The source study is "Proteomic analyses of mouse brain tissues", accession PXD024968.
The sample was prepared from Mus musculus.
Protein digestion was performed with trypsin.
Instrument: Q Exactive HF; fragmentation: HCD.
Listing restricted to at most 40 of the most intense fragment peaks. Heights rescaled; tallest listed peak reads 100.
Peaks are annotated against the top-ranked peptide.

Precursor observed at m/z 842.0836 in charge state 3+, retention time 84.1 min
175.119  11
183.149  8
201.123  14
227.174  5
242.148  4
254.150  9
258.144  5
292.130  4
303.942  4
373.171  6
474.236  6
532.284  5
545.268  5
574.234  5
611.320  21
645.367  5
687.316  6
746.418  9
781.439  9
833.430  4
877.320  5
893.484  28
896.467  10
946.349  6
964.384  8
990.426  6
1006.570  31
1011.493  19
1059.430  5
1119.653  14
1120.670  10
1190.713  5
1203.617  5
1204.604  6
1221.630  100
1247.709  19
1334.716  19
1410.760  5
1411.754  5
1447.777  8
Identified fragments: 175.119 is y1+ | 201.123 is b2+ | 227.174 is internal LL | 258.144 is b3+ | 373.171 is b4+ | 611.320 is y10++ | 781.439 is y6+ | 896.467 is y7+ | 946.349 is b9-H2O+ | 1011.493 is y8+ | 1059.430 is b10-H2O+ | 1203.617 is y10-H2O+ | 1204.604 is y10-NH3+ | 1221.630 is y10+ | 1334.716 is y11+
Ranked matches:
- SLGDMSDEELLLPIDDYLAMKR 90%
PTMs: none; Formula: C109H178N26O38S2; Calculated monoisotopic mass: 2523.2237 Da; Precursor mass error: +2.1 ppm; Intensity explained: 52%; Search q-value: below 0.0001; Protein: Titin (Ttn, A2ASS6); Species: Mus musculus; Measured neutral mass: 2523.229 Da; Order not shown by the fragments: S1-L2, M5-L11, P13-I14, Y17-K21
Looks chimeric with: ASLYGAILFTLQQTR (2+), giving 532.284 is y4+ | 645.367 is y5+ | 746.418 is y6+ | 893.484 is y7+ | 1006.570 is y8+ | 1119.653 is y9+ | 1247.709 is y11+